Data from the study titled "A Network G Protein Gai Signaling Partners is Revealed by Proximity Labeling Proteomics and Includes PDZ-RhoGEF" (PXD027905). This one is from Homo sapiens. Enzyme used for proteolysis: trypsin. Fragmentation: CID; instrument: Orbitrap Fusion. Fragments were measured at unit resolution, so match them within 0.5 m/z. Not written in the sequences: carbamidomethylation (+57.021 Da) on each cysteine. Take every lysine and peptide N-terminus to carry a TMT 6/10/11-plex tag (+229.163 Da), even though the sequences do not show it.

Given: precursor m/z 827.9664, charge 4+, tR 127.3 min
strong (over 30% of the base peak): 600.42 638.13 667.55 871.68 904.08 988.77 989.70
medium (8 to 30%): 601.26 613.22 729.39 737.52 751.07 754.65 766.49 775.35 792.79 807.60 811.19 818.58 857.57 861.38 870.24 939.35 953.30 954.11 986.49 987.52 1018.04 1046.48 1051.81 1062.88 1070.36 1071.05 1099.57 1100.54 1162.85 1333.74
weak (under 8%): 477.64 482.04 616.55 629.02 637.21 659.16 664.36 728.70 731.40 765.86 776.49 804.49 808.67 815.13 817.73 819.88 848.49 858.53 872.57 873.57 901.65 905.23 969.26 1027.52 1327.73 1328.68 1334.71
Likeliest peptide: IVIFQSKPEIQYAPHLEQEPTNLR - 99%
PTMs: only the fixed ones
Elemental formula: C146[13C]8H244N36[15N]2O42
Calculated monoisotopic mass: 3307.8334 Da
Error: +0.9 ppm
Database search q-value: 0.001
Source protein: Transmembrane protein 59 (TMEM59, Q9BXS4)
Neutral mass: 3307.836 Da
Stretches of unproven order: I1-K7, P8-E9, P14-H15, P20-R24
Peak assignments: 600.42: y5+, 601.26: y5+ 13C, 638.13: b7++, 667.55: y11++, 729.39: y6+, 737.52: b15+++, 751.07: b9++, 775.35: b16+++ or y13-H2O++, 807.60: b10++, 848.49: y14++, 857.57: y7+, 858.53: y7+ 13C, 871.68: b11++, 904.08: b19+++, 953.30: b12++, 986.49: y8+, 987.52: y8+ 13C, 988.77: b13++, 1018.04: y17++, 1099.57: y9+, 1100.54: y9+ 13C, 1333.74: y11+, 1334.71: y11+ 13C